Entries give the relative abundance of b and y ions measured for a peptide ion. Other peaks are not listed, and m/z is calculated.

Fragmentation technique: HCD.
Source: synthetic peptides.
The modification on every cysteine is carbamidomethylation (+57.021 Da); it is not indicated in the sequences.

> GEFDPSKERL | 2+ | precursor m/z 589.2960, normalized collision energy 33
187.071 | 25 "b2";
288.203 | 4 "y2";
316.690 | 1 "y5++";
334.140 | 5 "b3";
365.216 | 49 "y6++";
417.246 | 5 "y3";
422.730 | 9 "y7++";
449.167 | 4 "b4";
496.264 | 13 "y8++";
523.749 | 2 "b9++";
545.341 | 6 "y4";
560.785 | 3 "y9++";
632.373 | 14 "y5";
729.425 | 100 "y6";
844.452 | 14 "y7";
991.521 | 9 "y8"

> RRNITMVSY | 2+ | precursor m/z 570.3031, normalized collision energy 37
182.081 | 100 "y1";
269.113 | 96 "y2";
270.672 | 6 "b4++";
313.210 | 2 "b2";
321.196 | 42 "b5++";
368.182 | 2 "y3";
386.716 | 94 "b6++";
427.252 | 6 "b3";
436.250 | 57 "b7++";
479.766 | 40 "b8++";
641.384 | 7 "b5";
772.425 | 31 "b6";
871.493 | 10 "b7";
983.498 | 2 "y8"

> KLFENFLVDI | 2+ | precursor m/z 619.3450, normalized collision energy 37
132.102 | 66 "y1";
242.186 | 5 "b2";
247.129 | 100 "y2";
316.674 | 1 "b5++";
346.197 | 3 "y3";
389.255 | 12 "b3";
390.208 | 6 "b6++";
518.297 | 14 "b4";
632.340 | 32 "b5";
779.409 | 64 "b6";
892.493 | 29 "b7";
991.561 | 6 "b8";
1106.588 | 6 "b9"

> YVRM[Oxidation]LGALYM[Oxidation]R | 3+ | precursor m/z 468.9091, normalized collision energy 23
175.119 | 3 "y1";
243.112 | 11 "y3++";
263.139 | 8 "b2";
283.641 | 5 "b4++";
299.655 | 31 "y4++";
322.154 | 14 "y2";
335.173 | 7 "y5++";
340.183 | 7 "b5++";
363.684 | 2 "y6++";
368.694 | 24 "b6++";
404.213 | 24 "b7++";
419.240 | 2 "b3";
460.755 | 12 "b8++";
485.218 | 100 "y3";
566.276 | 6 "b4";
571.794 | 65 "y9++";
598.302 | 56 "y4";
621.328 | 21 "y10++";
669.339 | 35 "y5";
679.360 | 7 "b5";
726.360 | 24 "y6";
736.381 | 18 "b6";
807.418 | 54 "b7";
920.502 | 7 "b8"

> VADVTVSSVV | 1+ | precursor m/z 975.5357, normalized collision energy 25
217.155 | 2 "y2";
286.140 | 38 "b3";
304.187 | 2 "y3";
385.208 | 43 "b4";
391.219 | 7 "y4";
486.256 | 100 "b5";
490.287 | 14 "y5";
585.324 | 95 "b6";
591.335 | 12 "y6";
672.356 | 34 "b7";
759.388 | 31 "b8";
858.457 | 19 "b9"

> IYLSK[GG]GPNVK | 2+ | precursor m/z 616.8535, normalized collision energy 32
147.113 | 12 "y1";
246.181 | 4 "y2";
277.155 | 56 "b2";
378.722 | 3 "y6++";
390.239 | 4 "b3";
422.238 | 6 "y7++";
457.277 | 14 "y4";
478.780 | 16 "y8++";
514.298 | 48 "y5";
560.311 | 10 "y9++";
719.409 | 4 "b5";
756.436 | 23 "y6";
843.468 | 92 "y7";
956.552 | 100 "y8";
1119.616 | 21 "y9"

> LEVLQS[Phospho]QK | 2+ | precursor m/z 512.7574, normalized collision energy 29
147.113 | 10 "y1";
243.134 | 100 "b2";
275.171 | 6 "y2";
342.160 | 2 "y5++";
342.202 | 20 "b3";
391.694 | 4 "y6++";
442.170 | 9 "y3";
570.228 | 6 "y4";
683.312 | 38 "y5";
782.381 | 77 "y6";
911.423 | 13 "y7"